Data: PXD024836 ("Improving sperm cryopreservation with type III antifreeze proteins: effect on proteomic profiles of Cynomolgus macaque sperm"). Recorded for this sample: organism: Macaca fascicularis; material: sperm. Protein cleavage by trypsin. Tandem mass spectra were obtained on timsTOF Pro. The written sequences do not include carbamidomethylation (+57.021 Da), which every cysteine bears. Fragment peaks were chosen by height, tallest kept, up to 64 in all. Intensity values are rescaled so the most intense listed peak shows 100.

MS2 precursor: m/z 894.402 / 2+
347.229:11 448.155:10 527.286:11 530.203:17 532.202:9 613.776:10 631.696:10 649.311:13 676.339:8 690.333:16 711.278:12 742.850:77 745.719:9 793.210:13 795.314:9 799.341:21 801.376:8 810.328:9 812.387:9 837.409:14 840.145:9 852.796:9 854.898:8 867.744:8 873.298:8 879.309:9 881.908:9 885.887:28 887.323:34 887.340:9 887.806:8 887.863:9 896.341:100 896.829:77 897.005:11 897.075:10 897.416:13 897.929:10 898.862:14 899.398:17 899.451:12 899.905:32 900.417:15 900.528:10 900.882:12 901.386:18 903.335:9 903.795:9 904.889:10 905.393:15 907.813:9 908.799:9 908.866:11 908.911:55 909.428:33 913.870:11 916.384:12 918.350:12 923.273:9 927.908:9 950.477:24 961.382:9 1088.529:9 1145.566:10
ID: STDPENGHLFNCIQR
P(correct): 0.70
Other contenders: anything else [0.30]
Marked peaks:
530.203,b5
690.333,y5
742.850,y12(2+)
837.409,y6
885.887,parent-NH3(2+)
950.477,y7